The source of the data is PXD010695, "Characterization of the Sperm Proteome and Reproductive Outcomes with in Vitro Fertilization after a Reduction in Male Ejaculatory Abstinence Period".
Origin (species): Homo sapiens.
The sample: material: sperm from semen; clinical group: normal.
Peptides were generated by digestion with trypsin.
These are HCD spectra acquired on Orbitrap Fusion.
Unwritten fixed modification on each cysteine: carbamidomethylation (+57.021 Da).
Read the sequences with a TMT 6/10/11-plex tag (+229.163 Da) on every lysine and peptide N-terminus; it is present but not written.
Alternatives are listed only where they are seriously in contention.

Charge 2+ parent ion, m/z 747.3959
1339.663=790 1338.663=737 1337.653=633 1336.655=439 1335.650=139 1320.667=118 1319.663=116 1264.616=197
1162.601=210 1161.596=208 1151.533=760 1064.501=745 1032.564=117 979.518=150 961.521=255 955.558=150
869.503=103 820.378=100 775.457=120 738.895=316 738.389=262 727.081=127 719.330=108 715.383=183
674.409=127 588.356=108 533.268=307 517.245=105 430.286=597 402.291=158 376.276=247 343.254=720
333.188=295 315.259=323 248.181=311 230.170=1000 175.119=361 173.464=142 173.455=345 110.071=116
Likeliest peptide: LSPFTGEAEASR 0.99
PTMs: only the fixed ones
Cleavages seen: 8 of 11
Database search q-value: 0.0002
Protein match: Glutamate-rich protein 3 (ERICH3, Q5RHP9)
Protein positions: 994-1005
Protein's organism: Homo sapiens
Observed mass: 1492.777 Da
Peak assignments: 175.119 = y1, 230.170 = cleaved tag, 315.259 = a1, 333.188 = y3, 343.254 = b1, 402.291 = a2, 430.286 = b2, 533.268 = y5, 674.409 = b4, 719.330 = y7, 738.389 = prec-H2O^2+, 738.895 = prec-H2O^2+ isotope, 775.457 = b5, 820.378 = y8, 961.521 = b7, 1032.564 = b8, 1064.501 = y10, 1151.533 = y11, 1161.596 = b9, 1162.601 = b9 isotope, 1319.663 = b11, 1320.667 = b11 isotope